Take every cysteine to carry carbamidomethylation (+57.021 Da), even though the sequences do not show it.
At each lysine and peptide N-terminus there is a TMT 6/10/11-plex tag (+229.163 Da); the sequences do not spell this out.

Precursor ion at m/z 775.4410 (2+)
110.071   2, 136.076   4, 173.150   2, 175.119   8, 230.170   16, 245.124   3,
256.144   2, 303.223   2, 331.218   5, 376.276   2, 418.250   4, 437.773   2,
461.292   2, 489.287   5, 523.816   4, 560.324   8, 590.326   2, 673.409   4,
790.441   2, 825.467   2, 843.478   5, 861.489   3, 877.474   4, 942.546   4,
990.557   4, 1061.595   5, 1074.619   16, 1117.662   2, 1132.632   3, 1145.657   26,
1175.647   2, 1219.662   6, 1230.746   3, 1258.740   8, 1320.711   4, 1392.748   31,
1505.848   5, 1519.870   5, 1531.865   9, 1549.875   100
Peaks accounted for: 175.119 y1 +R; 590.326 y6; 790.441 y8 +TV; 877.474 y9 +S; 990.557 y10 +L; 1061.595 y11 +A; 1132.632 y12 +A; 1219.662 y13 +S; 331.218 b1 +T; 418.250 b2 +S; 489.287 b3 +A; 560.324 b4 +A; 673.409 b5 +L; 861.489 b7 +ST; 1175.647 b11; 245.124 y2-NH3; 843.478 b7-H2O; 942.546 b8-H2O; 303.223 a1; 461.292 a3; 1549.875 precursor; 230.170 intact tag
Peptide: TSAALSTVGSAISR - 99%
Modified residues: only the fixed ones; Calculated monoisotopic mass: 1548.8674 Da; Precursor error: +0.0 ppm; Cleavages seen: 10 of 13; Source protein: Tumor protein D54 (TPD52L2, O43399); Residues: 140-153; Species: Homo sapiens

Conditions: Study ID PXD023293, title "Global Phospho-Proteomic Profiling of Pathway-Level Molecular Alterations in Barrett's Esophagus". In terms of species, the sample is from Homo sapiens. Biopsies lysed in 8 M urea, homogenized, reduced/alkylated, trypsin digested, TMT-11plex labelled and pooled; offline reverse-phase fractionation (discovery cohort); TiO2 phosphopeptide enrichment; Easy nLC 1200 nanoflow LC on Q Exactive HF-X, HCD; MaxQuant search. Experimental condition: material: esophageal biopsy; multiplexed: Barrett's esophagus, paired adjacent normal and non-Barrett's control biopsies. Protein digestion was performed with trypsin. Source instrument: Q Exactive HF-X. Fragment peaks have been charge-reduced to 1+ wherever their charge could be determined.